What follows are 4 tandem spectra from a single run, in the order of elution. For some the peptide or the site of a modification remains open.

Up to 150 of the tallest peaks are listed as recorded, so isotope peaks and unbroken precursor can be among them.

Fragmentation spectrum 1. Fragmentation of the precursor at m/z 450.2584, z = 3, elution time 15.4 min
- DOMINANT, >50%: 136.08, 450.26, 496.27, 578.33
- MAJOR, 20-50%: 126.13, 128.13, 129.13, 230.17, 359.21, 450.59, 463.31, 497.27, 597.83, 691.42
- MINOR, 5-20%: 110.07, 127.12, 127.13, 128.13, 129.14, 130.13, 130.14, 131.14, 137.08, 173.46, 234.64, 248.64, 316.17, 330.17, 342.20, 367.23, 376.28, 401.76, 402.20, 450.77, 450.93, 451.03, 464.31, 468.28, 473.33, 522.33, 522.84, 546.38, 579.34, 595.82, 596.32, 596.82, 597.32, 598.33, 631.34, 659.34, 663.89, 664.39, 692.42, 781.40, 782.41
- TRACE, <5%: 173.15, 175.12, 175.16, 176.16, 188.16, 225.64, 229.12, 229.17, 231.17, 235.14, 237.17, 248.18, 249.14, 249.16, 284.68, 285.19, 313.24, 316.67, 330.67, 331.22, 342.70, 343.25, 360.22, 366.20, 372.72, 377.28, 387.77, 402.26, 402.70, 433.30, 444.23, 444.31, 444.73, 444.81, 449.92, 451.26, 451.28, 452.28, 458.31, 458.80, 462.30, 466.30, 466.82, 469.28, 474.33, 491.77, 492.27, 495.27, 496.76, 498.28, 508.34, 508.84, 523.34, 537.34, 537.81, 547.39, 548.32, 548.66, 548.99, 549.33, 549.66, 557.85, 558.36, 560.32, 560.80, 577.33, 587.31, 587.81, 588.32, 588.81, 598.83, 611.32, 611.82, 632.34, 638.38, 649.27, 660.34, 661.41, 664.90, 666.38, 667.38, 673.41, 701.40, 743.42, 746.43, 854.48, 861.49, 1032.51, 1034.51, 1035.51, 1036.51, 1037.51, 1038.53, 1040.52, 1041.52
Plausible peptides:
1) (+229.16)-HVAEDLGK(+229.16) + a sodium ion in place of a proton (+21.982 Da) (site open) (tentative, 40%)
Peaks accounted for: 110.07 Imm-H | 126.13 reporter | 127.12 reporter | 127.13 reporter | 128.13 reporter | 128.13 reporter | 129.13 reporter | 129.14 reporter | 130.13 reporter | 130.14 reporter | 131.14 reporter | 230.17 intact tag | 231.17 intact tag+i | 342.20 y4²⁺ | 342.70 y4²⁺+i | 367.23 b1 | 376.28 y1 | 377.28 y1+i | 402.20 b5²⁺ | 402.70 b5²⁺+i | 433.30 y2 | 450.26 p³⁺ | 450.59 p³⁺+i | 450.93 p³⁺+2i | 451.26 p³⁺+3i | 466.30 b2 | 491.77 y7²⁺ | 492.27 y7²⁺+i | 537.34 b3 | 546.38 y3 | 547.39 y3+i | 638.38 a4 | 666.38 b4 | 667.38 b4+i

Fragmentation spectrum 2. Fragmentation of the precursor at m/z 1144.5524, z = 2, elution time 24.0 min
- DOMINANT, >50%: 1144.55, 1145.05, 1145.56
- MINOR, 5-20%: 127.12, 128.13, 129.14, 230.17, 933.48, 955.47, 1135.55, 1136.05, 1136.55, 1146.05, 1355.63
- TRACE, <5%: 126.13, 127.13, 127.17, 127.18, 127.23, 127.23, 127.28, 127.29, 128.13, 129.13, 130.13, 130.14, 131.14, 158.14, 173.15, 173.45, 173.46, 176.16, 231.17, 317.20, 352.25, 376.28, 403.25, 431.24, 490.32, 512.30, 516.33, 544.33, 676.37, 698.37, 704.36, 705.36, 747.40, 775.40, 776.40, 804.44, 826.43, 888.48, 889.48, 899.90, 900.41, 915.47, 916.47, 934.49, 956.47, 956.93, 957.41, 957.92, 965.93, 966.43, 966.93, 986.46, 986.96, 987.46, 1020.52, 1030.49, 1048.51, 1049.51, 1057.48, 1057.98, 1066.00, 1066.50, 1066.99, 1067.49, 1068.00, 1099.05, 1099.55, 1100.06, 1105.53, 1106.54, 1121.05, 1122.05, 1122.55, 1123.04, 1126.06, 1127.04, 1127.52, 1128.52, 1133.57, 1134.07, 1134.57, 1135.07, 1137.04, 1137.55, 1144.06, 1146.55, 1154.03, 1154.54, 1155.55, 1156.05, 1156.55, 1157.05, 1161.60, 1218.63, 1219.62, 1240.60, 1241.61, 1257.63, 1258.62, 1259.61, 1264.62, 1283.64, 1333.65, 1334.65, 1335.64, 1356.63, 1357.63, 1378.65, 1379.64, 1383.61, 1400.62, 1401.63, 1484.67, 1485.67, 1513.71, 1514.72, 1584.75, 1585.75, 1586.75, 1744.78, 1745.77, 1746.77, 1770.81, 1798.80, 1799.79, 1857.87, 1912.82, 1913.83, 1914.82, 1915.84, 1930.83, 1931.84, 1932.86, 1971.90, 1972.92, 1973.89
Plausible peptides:
1) (+229.16)-SNLC(+57.02)ALC(+57.02)IGDEQGENK(+229.16), carrying a sodium ion in place of a proton (+21.982 Da) at an undetermined site (good, 90%)
Peaks accounted for: 126.13 reporter | 127.12 reporter | 127.13 reporter | 128.13 reporter | 128.13 reporter | 129.13 reporter | 129.14 reporter | 130.13 reporter | 130.14 reporter | 131.14 reporter | 230.17 intact tag | 231.17 intact tag+i | 317.20 b1 | 376.28 y1 | 403.25 a2 | 431.24 b2 | 490.32 y2 | 516.33 a3 | 544.33 b3 | 676.37 y4 | 704.36 b4 | 705.36 b4+i | 747.40 a5 | 775.40 b5 | 776.40 b5+i | 804.44 y5 | 888.48 b6 | 889.48 b6+i | 915.47 y6-H2O | 916.47 y6-NH3 | 933.48 y6 | 934.49 y6+i | 986.46 y15²⁺ | 986.96 y15²⁺+i | 987.46 y15²⁺+2i | 1020.52 a7 | 1030.49 b7-H2O | 1048.51 b7 | 1049.51 b7+i | 1127.52 y8 | 1128.52 y8+i | 1135.55 p-H2O²⁺ | 1136.05 p-NH3²⁺ | 1136.55 p-NH3²⁺+i | 1137.04 p-NH3²⁺+2i | 1137.55 p-NH3²⁺+3i | 1144.55 p²⁺ | 1145.05 p²⁺+i | 1145.56 p²⁺+2i | 1146.05 p²⁺+3i | 1161.60 b8 | 1218.63 b9 | 1219.62 b9+i | 1240.60 y9 | 1241.61 y9+i | 1355.63 b10 | 1356.63 b10+i | 1357.63 b10+2i | 1383.61 y10-NH3 | 1400.62 y10 | 1401.63 y10+i | 1484.67 b11 | 1485.67 b11+i | 1513.71 y11 | 1514.72 y11+i | 1584.75 y12 | 1585.75 y12+i | 1586.75 y12+2i | 1744.78 y13 | 1745.77 y13+i | 1746.77 y13+2i | 1770.81 a14 | 1798.80 b14 | 1799.79 b14+i | 1857.87 y14 | 1912.82 b15 | 1913.83 b15+i | 1971.90 y15 | 1972.92 y15+i

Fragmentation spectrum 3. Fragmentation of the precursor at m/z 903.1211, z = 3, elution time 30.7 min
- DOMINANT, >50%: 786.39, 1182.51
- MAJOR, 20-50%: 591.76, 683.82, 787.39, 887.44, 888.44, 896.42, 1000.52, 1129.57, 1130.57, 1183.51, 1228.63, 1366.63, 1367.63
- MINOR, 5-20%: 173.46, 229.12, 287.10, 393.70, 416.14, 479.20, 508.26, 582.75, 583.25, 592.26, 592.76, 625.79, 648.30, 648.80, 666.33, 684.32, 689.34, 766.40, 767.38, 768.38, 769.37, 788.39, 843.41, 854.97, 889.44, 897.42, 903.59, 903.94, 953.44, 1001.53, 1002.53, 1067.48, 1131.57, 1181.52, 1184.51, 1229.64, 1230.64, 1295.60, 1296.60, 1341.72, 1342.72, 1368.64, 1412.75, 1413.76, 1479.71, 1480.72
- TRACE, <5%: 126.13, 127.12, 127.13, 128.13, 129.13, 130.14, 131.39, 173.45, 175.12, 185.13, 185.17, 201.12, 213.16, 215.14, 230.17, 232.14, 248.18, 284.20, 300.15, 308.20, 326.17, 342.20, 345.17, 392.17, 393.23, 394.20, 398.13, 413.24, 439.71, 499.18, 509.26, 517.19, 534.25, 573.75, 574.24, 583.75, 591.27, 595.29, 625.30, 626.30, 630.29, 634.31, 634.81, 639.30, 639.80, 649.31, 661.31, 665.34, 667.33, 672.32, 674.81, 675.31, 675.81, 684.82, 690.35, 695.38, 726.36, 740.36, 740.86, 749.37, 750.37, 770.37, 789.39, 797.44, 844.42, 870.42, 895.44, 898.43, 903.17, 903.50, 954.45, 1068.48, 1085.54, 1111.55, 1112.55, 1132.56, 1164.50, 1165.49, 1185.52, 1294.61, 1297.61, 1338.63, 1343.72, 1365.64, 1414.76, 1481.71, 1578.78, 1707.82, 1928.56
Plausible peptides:
1) (+229.16)-YN(+0.98)SATEGNDIALVEITPPISC(+57.02)GR (firm, 99%)
Peaks accounted for: 126.13 reporter | 127.12 reporter | 127.13 reporter | 128.13 reporter | 129.13 reporter | 130.14 reporter | 175.12 y1 | 185.13 int(IA) | 185.17 int(LV-CO) | 201.12 int(IS) | 213.16 int(LV) | 215.14 int(IT) | 229.12 int(DI) | 230.17 intact tag | 232.14 y2 | 284.20 int(ALV) | 287.10 int(GND) | 300.15 int(DIA) | 308.20 int(PPI) | 342.20 int(LVE) | 345.17 y6²⁺ | 392.17 y3 | 393.23 b1 | 393.70 y7²⁺ | 394.20 y7²⁺+i | 413.24 int(DIAL) | 416.14 int(EGND) | 479.20 y4 | 508.26 b2 | 509.26 b2+i | 595.29 b3 | 666.33 b4 | 667.33 b4+i | 672.32 y6-NH3 | 689.34 y6 | 690.35 y6+i | 749.37 b5-H2O | 750.37 b5-H2O+i | 767.38 b5 | 768.38 b5+i | 769.37 y7-NH3 | 770.37 y7-NH3+i | 786.39 y7 | 787.39 y7+i | 788.39 y7+2i | 789.39 y7+3i | 870.42 y8-NH3 | 887.44 y8 | 888.44 y8+i | 889.44 y8+2i | 896.42 b6 | 897.42 b6+i | 898.43 b6+2i | 953.44 b7 | 954.45 b7+i | 1000.52 y9 | 1001.53 y9+i | 1002.53 y9+2i | 1067.48 b8 | 1068.48 b8+i | 1111.55 y10-H2O | 1112.55 y10-H2O+i | 1129.57 y10 | 1130.57 y10+i | 1131.57 y10+2i | 1132.56 y10+3i | 1164.50 b9-H2O | 1165.49 b9-NH3 | 1182.51 b9 | 1183.51 b9+i | 1184.51 b9+2i | 1185.52 b9+3i | 1228.63 y11 | 1229.64 y11+i | 1230.64 y11+2i | 1295.60 b10 | 1296.60 b10+i | 1297.61 b10+2i | 1338.63 a11 | 1341.72 y12 | 1342.72 y12+i | 1343.72 y12+2i | 1366.63 b11 | 1367.63 b11+i | 1368.64 b11+2i | 1412.75 y13 | 1413.76 y13+i | 1414.76 y13+2i | 1479.71 b12 | 1480.72 b12+i | 1481.71 b12+2i | 1578.78 b13 | 1707.82 b14

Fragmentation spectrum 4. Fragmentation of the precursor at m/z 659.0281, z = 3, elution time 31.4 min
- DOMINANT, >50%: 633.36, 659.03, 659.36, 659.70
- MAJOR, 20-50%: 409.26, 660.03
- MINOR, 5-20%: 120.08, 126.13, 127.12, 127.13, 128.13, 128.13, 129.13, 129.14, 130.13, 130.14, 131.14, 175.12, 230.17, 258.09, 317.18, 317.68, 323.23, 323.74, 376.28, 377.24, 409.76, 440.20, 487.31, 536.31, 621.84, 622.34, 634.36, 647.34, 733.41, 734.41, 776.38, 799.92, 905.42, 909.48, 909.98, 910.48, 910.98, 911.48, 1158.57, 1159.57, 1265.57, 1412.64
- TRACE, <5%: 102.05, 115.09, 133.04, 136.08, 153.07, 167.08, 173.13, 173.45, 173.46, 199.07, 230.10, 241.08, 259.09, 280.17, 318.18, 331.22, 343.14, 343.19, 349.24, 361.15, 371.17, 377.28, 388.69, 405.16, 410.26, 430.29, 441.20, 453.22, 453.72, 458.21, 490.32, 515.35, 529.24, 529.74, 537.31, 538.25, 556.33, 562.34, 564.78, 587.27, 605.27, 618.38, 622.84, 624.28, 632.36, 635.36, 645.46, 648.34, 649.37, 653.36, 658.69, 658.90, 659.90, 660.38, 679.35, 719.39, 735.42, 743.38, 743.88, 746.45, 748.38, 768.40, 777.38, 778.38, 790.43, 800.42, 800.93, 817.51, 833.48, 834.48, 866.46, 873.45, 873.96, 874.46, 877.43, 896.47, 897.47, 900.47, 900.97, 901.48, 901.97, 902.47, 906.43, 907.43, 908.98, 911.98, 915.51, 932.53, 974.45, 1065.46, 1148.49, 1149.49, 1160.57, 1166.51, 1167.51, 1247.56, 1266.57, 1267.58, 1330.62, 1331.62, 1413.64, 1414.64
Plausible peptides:
1) (+229.16)-FLQDYFDGN(+0.98)LK(+229.16)R (firm, 99%)
Peaks accounted for: 120.08 Imm-F | 126.13 reporter | 127.12 reporter | 127.13 reporter | 128.13 reporter | 128.13 reporter | 129.13 reporter | 129.14 reporter | 130.13 reporter | 130.14 reporter | 131.14 reporter | 136.08 Imm-Y | 175.12 y1 | 230.17 intact tag | 323.23 y3²⁺ | 323.74 y3²⁺+i | 349.24 a1 | 377.24 b1 | 409.26 y5²⁺ | 409.76 y5²⁺+i | 410.26 y5²⁺+2i | 490.32 b2 | 515.35 y2-NH3 | 618.38 b3 | 621.84 y8²⁺ | 622.34 y8²⁺+i | 622.84 y8²⁺+2i | 645.46 y3 | 659.03 p³⁺ | 659.36 p³⁺+i | 659.70 p³⁺+2i | 660.03 p³⁺+3i | 679.35 y9²⁺ | 733.41 b4 | 734.41 b4+i | 735.42 b4+2i | 743.38 y10²⁺ | 743.88 y10²⁺+i | 799.92 y11²⁺ | 800.42 y11²⁺+i | 800.93 y11²⁺+2i | 817.51 y5 | 896.47 b5 | 897.47 b5+i | 900.97 b11²⁺ | 901.48 b11²⁺+i | 915.51 y6-NH3 | 1158.57 b7 | 1159.57 b7+i | 1160.57 b7+2i | 1330.62 b9 | 1331.62 b9+i

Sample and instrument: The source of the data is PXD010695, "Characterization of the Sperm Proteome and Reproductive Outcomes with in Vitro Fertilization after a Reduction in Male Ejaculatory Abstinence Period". Taxon: Homo sapiens. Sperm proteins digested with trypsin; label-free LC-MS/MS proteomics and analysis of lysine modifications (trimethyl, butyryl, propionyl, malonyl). Conditions of this sample: material: sperm from semen; clinical group: normal. Proteolysis was carried out with trypsin. MS instrument: Orbitrap Fusion | fragmentation: HCD.